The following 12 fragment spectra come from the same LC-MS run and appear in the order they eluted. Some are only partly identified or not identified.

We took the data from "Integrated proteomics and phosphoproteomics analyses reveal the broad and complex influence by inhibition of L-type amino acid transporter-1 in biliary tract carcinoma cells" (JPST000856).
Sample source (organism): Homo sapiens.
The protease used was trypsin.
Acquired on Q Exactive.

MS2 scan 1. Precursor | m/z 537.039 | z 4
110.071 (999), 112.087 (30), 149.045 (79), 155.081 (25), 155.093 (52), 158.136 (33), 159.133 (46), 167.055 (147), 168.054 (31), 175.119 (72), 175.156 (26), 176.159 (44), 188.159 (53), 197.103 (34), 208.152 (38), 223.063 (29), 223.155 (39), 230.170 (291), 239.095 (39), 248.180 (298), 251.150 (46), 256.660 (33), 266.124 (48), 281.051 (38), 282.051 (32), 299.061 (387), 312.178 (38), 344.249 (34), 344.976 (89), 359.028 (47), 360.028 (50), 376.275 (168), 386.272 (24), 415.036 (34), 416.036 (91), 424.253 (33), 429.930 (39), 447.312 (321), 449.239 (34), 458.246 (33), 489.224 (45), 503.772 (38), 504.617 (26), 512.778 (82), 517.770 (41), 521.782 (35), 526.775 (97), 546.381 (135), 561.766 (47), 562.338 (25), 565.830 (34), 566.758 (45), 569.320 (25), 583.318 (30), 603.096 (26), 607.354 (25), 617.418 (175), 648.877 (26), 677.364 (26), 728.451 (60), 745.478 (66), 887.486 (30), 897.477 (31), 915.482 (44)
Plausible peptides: {"[TMT6plex]-RGS[Phospho]NTTSHLHQAVAK[TMT6plex]": "65%", "[TMT6plex]-RGSNTTS[Phospho]HLHQAVAK[TMT6plex]": "15%", "[TMT6plex]-RGSNTT[Phospho]SHLHQAVAK[TMT6plex]": "10%", "[TMT6plex]-RGSNT[Phospho]TSHLHQAVAK[TMT6plex]": "10%"}
Localization is not certain.
Peak annotations (top candidate):
mz,ion
110.07,H immonium
447.31,y2
230.17,tag ion
617.42,y4
376.28,y1
546.38,y3
526.78,b8-H3PO4²⁺
745.48,y5
728.45,y5-NH3
266.12,int. HQ
251.15,int. HL
566.76,b8-H2O²⁺
915.48,b7-H3PO4
223.16,int. HL-CO
256.66,b3-H3PO4²⁺
458.25,b7-H3PO4²⁺
282.05,int. S[Phospho]N
583.32,b9-H3PO4²⁺
112.09,R-NH3 immonium
386.27,b1

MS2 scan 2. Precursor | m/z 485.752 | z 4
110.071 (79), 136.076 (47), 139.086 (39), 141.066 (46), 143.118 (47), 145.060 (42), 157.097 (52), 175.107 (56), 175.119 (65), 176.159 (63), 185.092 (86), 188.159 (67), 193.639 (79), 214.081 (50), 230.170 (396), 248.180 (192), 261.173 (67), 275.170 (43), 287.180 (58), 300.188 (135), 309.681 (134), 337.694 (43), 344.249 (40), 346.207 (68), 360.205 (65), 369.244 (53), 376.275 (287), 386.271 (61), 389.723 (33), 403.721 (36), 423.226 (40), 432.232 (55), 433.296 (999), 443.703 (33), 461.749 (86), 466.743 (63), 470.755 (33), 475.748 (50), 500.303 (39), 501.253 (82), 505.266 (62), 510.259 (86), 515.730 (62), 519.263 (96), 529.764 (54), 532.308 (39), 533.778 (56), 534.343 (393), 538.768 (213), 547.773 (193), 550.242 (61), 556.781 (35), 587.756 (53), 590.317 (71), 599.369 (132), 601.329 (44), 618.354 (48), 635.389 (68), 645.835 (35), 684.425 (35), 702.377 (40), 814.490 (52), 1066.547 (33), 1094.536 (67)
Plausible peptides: {"[TMT6plex]-RYS[Phospho]TSGSSGLTTGK[TMT6plex]": "98%"}
Order not shown by the fragments: S3-L10
Peak annotations:
mz,ion
433.30,y2
230.17,tag ion
534.34,y3
376.28,y1
547.77,b9-H3PO4²⁺
309.68,b3-H3PO4²⁺
519.26,b8-H3PO4²⁺
193.64,b1²⁺
635.39,y4
1094.54,b9-H3PO4
360.21,b4-H3PO4²⁺
515.73,b7-H2O²⁺
386.27,b1
432.23,b6-H3PO4²⁺
587.76,b9-H2O²⁺
475.75,b7-H3PO4²⁺
618.35,b3-H3PO4
136.08,Y immonium
275.17,b2²⁺
145.06,int. SG
532.31,b2-NH3
403.72,b5-H3PO4²⁺
443.70,b5-H2O²⁺

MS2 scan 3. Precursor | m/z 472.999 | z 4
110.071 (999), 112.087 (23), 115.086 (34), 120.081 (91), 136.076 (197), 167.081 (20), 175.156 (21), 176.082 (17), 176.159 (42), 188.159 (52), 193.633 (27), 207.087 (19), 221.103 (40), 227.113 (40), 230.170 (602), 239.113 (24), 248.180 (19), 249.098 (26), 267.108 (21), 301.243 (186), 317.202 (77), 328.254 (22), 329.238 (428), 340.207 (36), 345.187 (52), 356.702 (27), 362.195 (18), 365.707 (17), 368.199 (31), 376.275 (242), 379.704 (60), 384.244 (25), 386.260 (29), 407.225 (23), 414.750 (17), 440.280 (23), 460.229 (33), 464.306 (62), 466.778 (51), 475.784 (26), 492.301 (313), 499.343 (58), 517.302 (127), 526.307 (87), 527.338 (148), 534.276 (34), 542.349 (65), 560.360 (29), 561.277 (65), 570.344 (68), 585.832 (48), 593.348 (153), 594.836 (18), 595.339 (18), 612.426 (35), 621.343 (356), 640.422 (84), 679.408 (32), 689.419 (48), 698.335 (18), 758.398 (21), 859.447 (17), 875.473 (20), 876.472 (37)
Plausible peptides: {"[TMT6plex]-VYEHTSRFS[Phospho]PK[TMT6plex]": "55%", "[TMT6plex]-VYEHTS[Phospho]RFSPK[TMT6plex]": "40%"}
Localization is not certain.
Peak annotations (top candidate):
mz,ion
110.07,H immonium
230.17,tag ion
329.24,b1
621.34,b3
492.30,b2
376.28,y1
136.08,Y immonium
301.24,a1
593.35,a3
517.30,y7-H3PO4²⁺
120.08,F immonium
542.35,y3-H3PO4
464.31,a2
379.70,b4²⁺
345.19,int. TSR
466.78,y6-H3PO4²⁺
585.83,y8-H3PO4²⁺
689.42,y4-H3PO4
221.10,int. HT-H2O
368.20,b7³⁺
249.10,int. EH-H2O
239.11,int. HT
112.09,R-NH3 immonium
758.40,b4
267.11,int. EH
859.45,b5

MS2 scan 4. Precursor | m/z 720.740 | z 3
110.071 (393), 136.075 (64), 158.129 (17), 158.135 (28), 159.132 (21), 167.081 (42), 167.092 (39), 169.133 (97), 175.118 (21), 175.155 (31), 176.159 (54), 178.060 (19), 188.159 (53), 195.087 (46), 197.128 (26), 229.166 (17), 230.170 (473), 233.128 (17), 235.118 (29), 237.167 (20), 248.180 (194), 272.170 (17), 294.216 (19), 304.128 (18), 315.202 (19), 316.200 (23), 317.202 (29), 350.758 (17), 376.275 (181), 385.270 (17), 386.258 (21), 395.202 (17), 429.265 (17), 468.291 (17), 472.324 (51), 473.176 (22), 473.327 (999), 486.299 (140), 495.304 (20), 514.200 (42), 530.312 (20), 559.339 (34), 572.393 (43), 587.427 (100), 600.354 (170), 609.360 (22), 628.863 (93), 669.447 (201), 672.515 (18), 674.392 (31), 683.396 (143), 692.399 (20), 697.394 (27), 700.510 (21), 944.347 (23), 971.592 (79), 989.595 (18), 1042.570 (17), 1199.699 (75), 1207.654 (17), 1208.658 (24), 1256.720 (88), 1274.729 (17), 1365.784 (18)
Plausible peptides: {"[TMT6plex]-K[TMT6plex]IS[Phospho]SDLDGHPVPK[TMT6plex]": "85%", "[TMT6plex]-K[TMT6plex]ISS[Phospho]DLDGHPVPK[TMT6plex]": "10%"}
Localization is not certain.
Order not shown by the fragments: S3-H9
Peak annotations (top candidate):
mz,ion
473.33,y2
230.17,tag ion
110.07,H immonium
669.45,y4
376.28,y1
600.35,b7-H3PO4²⁺
486.30,b5-H3PO4²⁺
587.43,b1
169.13,int. PV-CO
628.86,b8-H3PO4²⁺
1256.72,b8-H3PO4
971.59,b5-H3PO4
1199.70,b7-H3PO4
195.09,int. GH
572.39,y3
167.09,int. GH-CO
235.12,int. HP
697.39,b9-H3PO4²⁺
197.13,int. PV
700.51,b2
237.17,y2²⁺
294.22,b1²⁺
672.52,a2
385.27,b3-H3PO4²⁺
350.76,b2²⁺

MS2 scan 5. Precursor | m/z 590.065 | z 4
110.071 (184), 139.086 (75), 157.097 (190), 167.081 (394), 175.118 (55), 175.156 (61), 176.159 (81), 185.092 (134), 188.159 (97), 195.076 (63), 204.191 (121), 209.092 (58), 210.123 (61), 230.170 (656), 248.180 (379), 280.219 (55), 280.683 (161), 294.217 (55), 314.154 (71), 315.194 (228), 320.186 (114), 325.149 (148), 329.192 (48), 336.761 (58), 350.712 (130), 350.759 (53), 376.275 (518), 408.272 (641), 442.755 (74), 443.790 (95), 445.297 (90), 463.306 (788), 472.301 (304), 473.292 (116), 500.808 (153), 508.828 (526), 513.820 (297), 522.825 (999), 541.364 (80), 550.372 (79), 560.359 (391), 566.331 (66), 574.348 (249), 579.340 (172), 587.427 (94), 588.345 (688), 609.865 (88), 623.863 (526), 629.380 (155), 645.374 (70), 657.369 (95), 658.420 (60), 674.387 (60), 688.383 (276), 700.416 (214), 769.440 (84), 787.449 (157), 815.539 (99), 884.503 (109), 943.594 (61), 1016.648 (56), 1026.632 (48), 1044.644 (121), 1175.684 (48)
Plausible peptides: {"[TMT6plex]-K[TMT6plex]IDAGTMAEPSAS[Phospho]PSK[TMT6plex]": "99%"}
Order not shown by the fragments: P10-S13
Peak annotations:
mz,ion
522.83,b6²⁺
463.31,y2
588.35,b7²⁺
230.17,tag ion
408.27,b3²⁺
623.86,b8²⁺
376.28,y1
167.08,int. PS-H2O
560.36,y3
472.30,b5²⁺
513.82,b6-H2O²⁺
688.38,b9²⁺
315.19,y4-H3PO4²⁺
700.42,y5-H3PO4
157.10,int. PS-CO
579.34,b7-H2O²⁺
280.68,y3²⁺
787.45,y6-H3PO4
629.38,y4-H3PO4
185.09,int. PS
350.71,y5-H3PO4²⁺
1044.64,b6
884.50,y7-H3PO4
815.54,b3
443.79,b4²⁺
587.43,b1
445.30,y2-H2O
442.76,y7-H3PO4²⁺
943.59,b5
1016.65,a6
294.22,b1²⁺
350.76,b2²⁺
1026.63,b6-H2O
1175.68,b7

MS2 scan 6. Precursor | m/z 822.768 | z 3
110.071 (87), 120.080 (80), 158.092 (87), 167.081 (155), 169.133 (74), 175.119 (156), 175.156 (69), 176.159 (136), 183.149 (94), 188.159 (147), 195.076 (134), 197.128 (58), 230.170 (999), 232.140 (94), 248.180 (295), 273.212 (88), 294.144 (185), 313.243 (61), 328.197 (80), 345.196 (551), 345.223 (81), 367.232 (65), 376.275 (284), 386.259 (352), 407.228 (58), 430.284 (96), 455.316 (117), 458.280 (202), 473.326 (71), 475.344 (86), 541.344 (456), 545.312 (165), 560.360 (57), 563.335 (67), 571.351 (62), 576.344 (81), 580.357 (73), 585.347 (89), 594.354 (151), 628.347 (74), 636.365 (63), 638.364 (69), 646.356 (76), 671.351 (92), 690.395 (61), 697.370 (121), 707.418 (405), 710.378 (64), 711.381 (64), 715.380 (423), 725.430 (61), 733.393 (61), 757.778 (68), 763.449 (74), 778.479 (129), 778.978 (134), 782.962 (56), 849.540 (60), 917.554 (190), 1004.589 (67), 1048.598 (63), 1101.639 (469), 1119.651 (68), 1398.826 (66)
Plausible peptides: {"[TMT6plex]-DLSTS[Phospho]PK[TMT6plex]PSPIPS[Phospho]PVLGR": "95%"}
Order not shown by the fragments: S5-S13, P14-V15
Peak annotations:
mz,ion
230.17,tag ion
345.20,b1
1101.64,y11-H3PO4
541.34,y5
715.38,b5-H3PO4
707.42,y7-H3PO4
458.28,b2
917.55,y9-H3PO4
545.31,b3
175.12,y1
778.98,y13-H3PO4²⁺ iso1
778.48,y13-H3PO4²⁺
455.32,int. PK[TMT6plex]
430.28,a2
232.14,y2
585.35,b7-H3PO4²⁺
158.09,y1-NH3
345.22,y3
328.20,y3-NH3
646.36,b4
169.13,int. PV-CO
628.35,b4-H2O
1004.59,y10-H3PO4
367.23,int. PVLG
849.54,int. PK[TMT6plex]PSPI
197.13,int. PV

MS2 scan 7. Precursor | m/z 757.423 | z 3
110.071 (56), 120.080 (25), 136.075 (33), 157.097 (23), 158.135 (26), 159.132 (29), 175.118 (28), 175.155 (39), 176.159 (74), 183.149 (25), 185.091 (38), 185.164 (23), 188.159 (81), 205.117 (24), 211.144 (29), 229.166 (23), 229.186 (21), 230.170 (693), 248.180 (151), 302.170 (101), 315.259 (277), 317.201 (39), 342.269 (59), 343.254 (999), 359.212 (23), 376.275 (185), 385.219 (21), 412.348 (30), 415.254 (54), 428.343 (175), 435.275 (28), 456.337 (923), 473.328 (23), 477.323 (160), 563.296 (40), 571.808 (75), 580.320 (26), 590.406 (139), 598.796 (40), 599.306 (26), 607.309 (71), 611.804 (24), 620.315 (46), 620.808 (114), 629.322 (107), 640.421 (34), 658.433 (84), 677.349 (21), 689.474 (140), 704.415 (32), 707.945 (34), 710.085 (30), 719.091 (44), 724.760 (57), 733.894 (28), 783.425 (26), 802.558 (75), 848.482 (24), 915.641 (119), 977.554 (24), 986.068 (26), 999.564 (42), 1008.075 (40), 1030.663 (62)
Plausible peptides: {"[TMT6plex]-ST[Phospho]SRDRLDDIIVLTK[TMT6plex]": "50%", "[TMT6plex]-STS[Phospho]RDRLDDIIVLTK[TMT6plex]": "40%", "[TMT6plex]-S[Phospho]TSRDRLDDIIVLTK[TMT6plex]": "5%"}
Localization is not certain.
Peak annotations (top candidate):
mz,ion
230.17,tag ion
376.28,y1
477.32,y2
689.47,y4
590.41,y3
915.64,y6
629.32,b9-H3PO4²⁺
802.56,y5
571.81,b8-H3PO4²⁺
1030.66,y7
724.76,parent-H3PO4³⁺
317.20,b1
707.95,y10²⁺
848.48,b13-H3PO4²⁺
385.22,int. DRL

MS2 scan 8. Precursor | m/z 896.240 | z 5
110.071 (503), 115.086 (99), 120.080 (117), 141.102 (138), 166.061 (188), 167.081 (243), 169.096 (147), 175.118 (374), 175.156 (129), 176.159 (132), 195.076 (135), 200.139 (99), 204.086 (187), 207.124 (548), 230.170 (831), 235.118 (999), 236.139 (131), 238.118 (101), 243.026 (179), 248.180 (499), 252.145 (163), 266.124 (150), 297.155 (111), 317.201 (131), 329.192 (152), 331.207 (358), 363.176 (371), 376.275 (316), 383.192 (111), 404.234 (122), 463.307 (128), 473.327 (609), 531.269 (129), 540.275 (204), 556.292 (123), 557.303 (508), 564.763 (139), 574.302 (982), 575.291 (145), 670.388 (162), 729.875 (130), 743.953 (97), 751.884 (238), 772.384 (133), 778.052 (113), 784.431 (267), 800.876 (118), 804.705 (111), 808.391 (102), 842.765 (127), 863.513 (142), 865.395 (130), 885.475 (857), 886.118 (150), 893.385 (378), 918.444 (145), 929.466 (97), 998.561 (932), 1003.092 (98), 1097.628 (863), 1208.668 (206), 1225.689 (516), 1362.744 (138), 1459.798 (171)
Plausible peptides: {"[TMT6plex]-SSTS[Phospho]PC[Carbamidomethyl]GTSK[TMT6plex]S[Phospho]PNREWEVLQPAPHQVITNLPEGVR": "40%", "[TMT6plex]-SST[Phospho]SPC[Carbamidomethyl]GTSK[TMT6plex]S[Phospho]PNREWEVLQPAPHQVITNLPEGVR": "15%", "[TMT6plex]-SSTS[Phospho]PC[Carbamidomethyl]GTS[Phospho]K[TMT6plex]SPNREWEVLQPAPHQVITNLPEGVR": "10%", "[TMT6plex]-SSTS[Phospho]PC[Carbamidomethyl]GT[Phospho]SK[TMT6plex]SPNREWEVLQPAPHQVITNLPEGVR": "10%"}
Localization is not certain.
Peak annotations (top candidate):
mz,ion
235.12,int. PH
574.30,b4-H3PO4
998.56,y9
1097.63,y10
885.48,y8
230.17,tag ion
207.12,int. PH-CO
1225.69,y11
557.30,y5
110.07,H immonium
175.12,y1
363.18,int. PHQ
331.21,y3
784.43,y7
1208.67,y11-NH3
540.28,y5-NH3
1459.80,y13
670.39,y6
266.12,int. HQ
169.10,int. PA
141.10,int. PA-CO
1362.74,y12
317.20,b1
531.27,int. PAPHQ
404.23,b2
800.88,b11-H3PO4²⁺
383.19,int. PEGV
297.16,int. QPA

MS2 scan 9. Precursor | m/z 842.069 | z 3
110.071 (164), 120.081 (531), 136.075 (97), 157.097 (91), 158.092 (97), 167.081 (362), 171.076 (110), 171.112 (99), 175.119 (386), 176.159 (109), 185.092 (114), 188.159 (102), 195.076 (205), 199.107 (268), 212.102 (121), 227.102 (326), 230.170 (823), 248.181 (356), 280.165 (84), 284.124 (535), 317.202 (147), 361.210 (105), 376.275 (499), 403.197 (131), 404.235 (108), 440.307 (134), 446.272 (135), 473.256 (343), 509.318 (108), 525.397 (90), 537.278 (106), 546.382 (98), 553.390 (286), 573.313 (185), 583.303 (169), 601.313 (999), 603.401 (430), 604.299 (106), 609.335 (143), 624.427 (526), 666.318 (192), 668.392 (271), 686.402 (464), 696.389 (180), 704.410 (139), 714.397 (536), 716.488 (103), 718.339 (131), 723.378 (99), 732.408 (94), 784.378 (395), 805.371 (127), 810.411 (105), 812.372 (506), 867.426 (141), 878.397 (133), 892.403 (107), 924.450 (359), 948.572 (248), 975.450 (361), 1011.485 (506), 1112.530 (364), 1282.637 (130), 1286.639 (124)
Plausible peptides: {"[TMT6plex]-SSS[Phospho]QIPEGFGLTSGGSNYSLAR": "95%"}
Order not shown by the fragments: S3-I5, P6-F9, G10-L11, S19-A21
Peak annotations:
mz,ion
601.31,b4-H3PO4
230.17,tag ion
714.40,b5-H3PO4
284.12,int. PEG
120.08,F immonium
812.37,b5
1011.49,y10
784.38,a5
175.12,y1
1112.53,y11
924.45,y9
473.26,b3-H3PO4
317.20,b1
609.34,y5
867.43,y8
446.27,y4
1282.64,y13
404.24,b2
892.40,b6-NH3
810.41,y7
723.38,y6
136.08,Y immonium
158.09,y1-NH3

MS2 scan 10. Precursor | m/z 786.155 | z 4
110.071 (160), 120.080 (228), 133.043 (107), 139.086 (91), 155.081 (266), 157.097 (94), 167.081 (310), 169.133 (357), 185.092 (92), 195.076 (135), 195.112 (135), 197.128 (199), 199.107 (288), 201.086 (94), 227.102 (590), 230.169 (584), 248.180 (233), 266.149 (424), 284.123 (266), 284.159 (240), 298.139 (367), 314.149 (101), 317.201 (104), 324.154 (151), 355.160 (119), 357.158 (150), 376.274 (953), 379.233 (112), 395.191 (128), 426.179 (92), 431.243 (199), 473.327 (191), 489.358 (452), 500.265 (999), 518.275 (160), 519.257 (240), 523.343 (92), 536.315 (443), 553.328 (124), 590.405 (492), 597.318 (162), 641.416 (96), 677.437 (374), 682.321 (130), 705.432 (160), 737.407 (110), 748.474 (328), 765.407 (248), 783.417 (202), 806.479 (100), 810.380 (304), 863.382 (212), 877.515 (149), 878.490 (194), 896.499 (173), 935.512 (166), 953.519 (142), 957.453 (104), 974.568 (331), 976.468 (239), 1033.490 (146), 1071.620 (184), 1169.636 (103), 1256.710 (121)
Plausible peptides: {"[TMT6plex]-SNS[Phospho]PPALGPEAC[Carbamidomethyl]PVSLPSPPEASTLK[TMT6plex]": "95%"}
Order not shown by the fragments: S3-A6, P9-S18
Peak annotations:
mz,ion
500.27,b3-H3PO4
376.27,y1
227.10,int. PE
230.17,tag ion
590.41,y3
489.36,y2
536.32,y8²⁺
266.15,int. PPA
677.44,y4
298.14,int. PEA
169.13,int. PV-CO
974.57,y7
748.47,y5
167.08,int. PS-H2O
199.11,int. PE-CO
155.08,int. GP
284.12,int. GPE
765.41,b6-H3PO4
284.16,int. PVS
976.47,b7
863.38,b6
431.24,b2
197.13,int. PV
878.49,b7-H3PO4
1071.62,y8
935.51,b8-H3PO4
597.32,b4-H3PO4
324.15,int. PPE
357.16,int. C[Carbamidomethyl]PV
877.52,y6
1033.49,b8
195.11,int. PP
395.19,int. PPEA
355.16,int. GPEA
379.23,int. PPAL
133.04,C(cam) immonium
317.20,b1
157.10,int. PS-CO
201.09,int. EA
185.09,int. PS

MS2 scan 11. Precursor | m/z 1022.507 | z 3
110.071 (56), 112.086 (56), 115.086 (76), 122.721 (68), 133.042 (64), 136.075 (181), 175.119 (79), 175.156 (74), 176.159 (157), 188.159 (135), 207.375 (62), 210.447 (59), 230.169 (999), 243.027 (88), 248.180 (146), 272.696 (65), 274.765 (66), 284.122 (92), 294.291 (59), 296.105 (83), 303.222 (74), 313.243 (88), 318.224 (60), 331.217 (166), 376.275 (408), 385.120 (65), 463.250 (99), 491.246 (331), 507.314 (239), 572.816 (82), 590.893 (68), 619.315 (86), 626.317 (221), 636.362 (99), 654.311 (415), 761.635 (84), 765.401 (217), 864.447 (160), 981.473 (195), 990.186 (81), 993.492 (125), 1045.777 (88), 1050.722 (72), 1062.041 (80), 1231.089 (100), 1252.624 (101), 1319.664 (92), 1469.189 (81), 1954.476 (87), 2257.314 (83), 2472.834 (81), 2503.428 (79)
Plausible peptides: {"[TMT6plex]-TC[Carbamidomethyl]YPLESRPSLS[Phospho]LGTITDEEMK[TMT6plex]": "35%", "[TMT6plex]-TC[Carbamidomethyl]YPLES[Phospho]RPSLSLGTITDEEMK[TMT6plex]": "35%", "[TMT6plex]-TC[Carbamidomethyl]YPLESRPS[Phospho]LSLGTITDEEMK[TMT6plex]": "30%"}
Localization is not certain.
Peak annotations (top candidate):
mz,ion
230.17,tag ion
654.31,b3
376.28,y1
491.25,b2
507.31,y2
626.32,a3
765.40,y4
981.47,y6
136.08,Y immonium
331.22,b1
864.45,b5
993.49,b6
1252.62,y9
636.36,y3
463.25,a2
303.22,a1
133.04,C(cam) immonium
112.09,R-NH3 immonium

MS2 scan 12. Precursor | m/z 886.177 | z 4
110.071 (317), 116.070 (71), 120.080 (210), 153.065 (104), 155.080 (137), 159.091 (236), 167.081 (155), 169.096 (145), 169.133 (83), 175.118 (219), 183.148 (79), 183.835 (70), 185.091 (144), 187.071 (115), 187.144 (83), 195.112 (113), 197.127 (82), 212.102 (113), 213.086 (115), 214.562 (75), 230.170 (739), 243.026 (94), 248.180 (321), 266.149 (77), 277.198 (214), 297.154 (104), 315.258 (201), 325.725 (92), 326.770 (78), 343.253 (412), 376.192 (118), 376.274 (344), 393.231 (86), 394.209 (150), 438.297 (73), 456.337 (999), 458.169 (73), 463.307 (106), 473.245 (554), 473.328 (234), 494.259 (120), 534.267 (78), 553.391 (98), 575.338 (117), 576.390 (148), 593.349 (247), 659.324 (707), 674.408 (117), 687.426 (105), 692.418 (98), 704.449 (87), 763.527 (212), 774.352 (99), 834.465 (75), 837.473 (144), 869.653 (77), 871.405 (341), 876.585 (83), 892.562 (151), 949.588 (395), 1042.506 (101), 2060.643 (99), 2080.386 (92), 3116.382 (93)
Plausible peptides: {"[TMT6plex]-ILPPLEGPPAQAS[Phospho]PSSTM[Oxidation]LGEGSQPDWPGGSR": "50%", "[TMT6plex]-ILPPLEGPPAQASPSSTM[Oxidation]LGEGS[Phospho]QPDWPGGSR": "15%", "[TMT6plex]-ILPPLEGPPAQASPS[Phospho]STM[Oxidation]LGEGSQPDWPGGSR": "10%", "[TMT6plex]-ILPPLEGPPAQASPSS[Phospho]TM[Oxidation]LGEGSQPDWPGGSR": "10%"}
Localization is not certain.
Peak annotations (top candidate):
mz,ion
456.34,b2
230.17,tag ion
659.32,y6
473.25,y5
343.25,b1
949.59,b7
871.41,y8
159.09,W immonium
175.12,y1
763.53,b5
315.26,a1
167.08,int. PS-H2O
892.56,b6
394.21,int. PPAQ
169.10,int. PA
185.09,int. PS
155.08,int. GP
494.26,int. PPLEG
376.19,y4
213.09,int. PD
187.07,int. EG
195.11,int. PP
212.10,int. PGG
297.15,int. PAQ
774.35,y7
553.39,b3
266.15,int. PPA